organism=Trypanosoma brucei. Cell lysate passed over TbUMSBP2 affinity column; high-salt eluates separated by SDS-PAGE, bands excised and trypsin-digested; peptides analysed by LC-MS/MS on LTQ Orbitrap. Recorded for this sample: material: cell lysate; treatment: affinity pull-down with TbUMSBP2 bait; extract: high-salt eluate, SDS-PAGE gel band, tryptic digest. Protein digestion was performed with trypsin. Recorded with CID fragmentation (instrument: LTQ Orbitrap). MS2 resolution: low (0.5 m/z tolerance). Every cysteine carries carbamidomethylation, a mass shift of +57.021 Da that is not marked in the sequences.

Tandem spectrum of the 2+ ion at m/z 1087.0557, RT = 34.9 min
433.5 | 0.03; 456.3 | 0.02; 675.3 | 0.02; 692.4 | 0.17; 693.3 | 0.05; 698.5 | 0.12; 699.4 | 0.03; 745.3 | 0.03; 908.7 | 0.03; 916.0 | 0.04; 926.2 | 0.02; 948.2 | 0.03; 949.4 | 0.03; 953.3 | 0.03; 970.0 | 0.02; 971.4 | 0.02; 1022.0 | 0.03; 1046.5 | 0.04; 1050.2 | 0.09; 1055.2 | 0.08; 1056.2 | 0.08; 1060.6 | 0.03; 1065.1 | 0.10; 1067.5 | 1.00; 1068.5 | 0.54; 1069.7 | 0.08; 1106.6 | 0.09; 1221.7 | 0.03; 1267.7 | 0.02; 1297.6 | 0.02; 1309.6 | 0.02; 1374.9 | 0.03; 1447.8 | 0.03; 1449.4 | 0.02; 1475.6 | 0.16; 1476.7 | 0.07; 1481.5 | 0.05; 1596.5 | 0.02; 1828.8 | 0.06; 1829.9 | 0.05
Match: RSGEFDIFDPTPLPQQPTK [90%]
Mods: none
Elemental formula: C98H149N25O31
Calculated monoisotopic mass: 2172.0851 Da
Mass error: +5.4 ppm
Bonds covered: 6 of 18
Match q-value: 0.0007
Observed mass: 2172.097 Da
Annotated peaks: 456.3 [y(4)-17], 675.3 [b(6)-17], 692.4 [b(6)], 693.3 [b(6) 13C], 698.5 [y(6)], 699.4 [y(6) 13C], 908.7 [y(8)], 1050.2 [b(9)-17], 1067.5 [b(9)], 1068.5 [b(9) 13C], 1106.6 [y(10)], 1221.7 [y(11)], 1447.8 [a(13)], 1475.6 [b(13)], 1476.7 [b(13) 13C], 1828.8 [b(16)], 1829.9 [b(16) 13C]